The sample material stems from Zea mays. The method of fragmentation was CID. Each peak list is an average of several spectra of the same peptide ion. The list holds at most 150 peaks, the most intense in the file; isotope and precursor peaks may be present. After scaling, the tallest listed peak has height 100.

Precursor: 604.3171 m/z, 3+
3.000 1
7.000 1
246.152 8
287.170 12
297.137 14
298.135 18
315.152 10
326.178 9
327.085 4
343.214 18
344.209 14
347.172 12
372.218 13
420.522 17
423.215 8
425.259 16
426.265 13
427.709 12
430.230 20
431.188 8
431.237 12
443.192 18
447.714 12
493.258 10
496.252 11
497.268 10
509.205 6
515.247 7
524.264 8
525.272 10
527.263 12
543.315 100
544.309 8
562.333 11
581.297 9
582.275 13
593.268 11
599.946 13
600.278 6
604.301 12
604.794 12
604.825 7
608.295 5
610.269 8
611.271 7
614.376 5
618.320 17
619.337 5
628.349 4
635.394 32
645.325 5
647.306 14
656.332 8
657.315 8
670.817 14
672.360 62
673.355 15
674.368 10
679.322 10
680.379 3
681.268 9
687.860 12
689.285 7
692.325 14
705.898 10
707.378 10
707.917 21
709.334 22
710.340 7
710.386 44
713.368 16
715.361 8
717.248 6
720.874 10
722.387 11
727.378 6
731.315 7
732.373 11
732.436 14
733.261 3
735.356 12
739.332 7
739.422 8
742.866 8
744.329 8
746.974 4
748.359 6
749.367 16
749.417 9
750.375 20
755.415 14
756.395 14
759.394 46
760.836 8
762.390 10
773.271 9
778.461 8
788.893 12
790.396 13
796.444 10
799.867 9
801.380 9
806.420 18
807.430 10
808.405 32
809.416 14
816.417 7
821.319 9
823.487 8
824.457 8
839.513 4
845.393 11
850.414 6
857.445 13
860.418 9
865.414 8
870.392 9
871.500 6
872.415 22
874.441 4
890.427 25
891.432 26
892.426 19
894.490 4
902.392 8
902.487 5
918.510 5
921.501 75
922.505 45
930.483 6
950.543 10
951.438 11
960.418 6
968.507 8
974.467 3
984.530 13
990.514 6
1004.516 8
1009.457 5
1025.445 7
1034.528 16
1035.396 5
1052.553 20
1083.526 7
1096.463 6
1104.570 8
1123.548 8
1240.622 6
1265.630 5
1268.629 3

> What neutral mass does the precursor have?
The neutral mass is 1809.929 Da, from (m/z − 1.00728) × 3.

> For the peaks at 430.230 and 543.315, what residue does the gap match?
The match is leucine or isoleucine (L/I): gap 113.085, residue mass 113.084.

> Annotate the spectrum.
y2 = 246.152 | y3 = 343.214 | y4 = 430.230 | y5 = 543.315 | y6 = 672.360 | y7 = 759.394 | y8 = 890.427 | b5 = 610.269 | b6 = 709.334 | b7 = 808.405 | b8 = 921.501 | b9 = 1052.553 | b11 = 1268.629 | y3-NH3 = 326.178 | y8-H2O = 872.415 | y9-H2O++ = 493.258 | b7-H2O = 790.396 | b9-H2O = 1034.528 | a5 = 582.275 | a11 = 1240.622 | precursor+++ = 604.301 | y4 13C = 431.237 | y6 13C = 673.355 | y6 13C2 = 674.368 | b6 13C = 710.340 | b7 13C = 809.416 | y8 13C = 891.432 | y8 13C2 = 892.426 | b8 13C = 922.505

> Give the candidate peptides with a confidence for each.
ELEHTVVLMSELSPAR (firm, 99%)